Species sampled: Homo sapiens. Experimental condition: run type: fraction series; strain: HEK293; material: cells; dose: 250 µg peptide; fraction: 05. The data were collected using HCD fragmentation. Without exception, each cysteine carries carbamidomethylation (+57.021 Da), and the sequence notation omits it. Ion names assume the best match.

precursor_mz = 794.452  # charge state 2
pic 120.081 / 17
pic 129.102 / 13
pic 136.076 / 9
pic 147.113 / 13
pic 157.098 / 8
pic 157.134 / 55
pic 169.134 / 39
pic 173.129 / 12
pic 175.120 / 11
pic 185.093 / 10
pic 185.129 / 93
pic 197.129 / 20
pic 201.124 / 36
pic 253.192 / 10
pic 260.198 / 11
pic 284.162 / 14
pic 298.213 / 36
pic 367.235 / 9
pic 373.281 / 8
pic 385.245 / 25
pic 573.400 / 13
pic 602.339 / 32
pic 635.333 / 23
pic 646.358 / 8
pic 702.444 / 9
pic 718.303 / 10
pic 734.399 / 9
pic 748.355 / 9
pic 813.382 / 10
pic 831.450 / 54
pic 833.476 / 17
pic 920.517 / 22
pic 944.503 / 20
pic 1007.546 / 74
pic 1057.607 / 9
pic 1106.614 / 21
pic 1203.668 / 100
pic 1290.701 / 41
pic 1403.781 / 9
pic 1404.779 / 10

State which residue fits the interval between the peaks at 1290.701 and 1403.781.
The observed gap, 113.080, agrees with the residue mass of leucine or isoleucine (L/I), 113.084.

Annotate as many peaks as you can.
ion	m/z
y(1) +K	147.113
y(2) +L	260.198
y(3) +L	373.281
y(5) +SL	573.400
y(6) +E	702.444
y(7) +M	833.476
y(8) +S	920.517
y(9) +S	1007.546
y(10) +V	1106.614
y(11) +P	1203.668
y(11) 2+	602.339
y(12) +S	1290.701
y(13) +L	1403.781
b(2) +AL	185.129
b(3) +L	298.213
b(4) +S	385.245
y(1)-H2O	129.102
b(4)-H2O	367.235
a(2)	157.134
internal SP-CO	157.098
internal PV-CO	169.134
internal LS-CO	173.129
internal SP	185.093
internal PV	197.129
internal LS	201.124
internal SPV	284.162
y(13) isotope	1404.779

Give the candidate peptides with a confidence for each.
{"ALLSPVSSMESLLLK": "near certain, 99%"}

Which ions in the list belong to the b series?
b2, b3 and b4.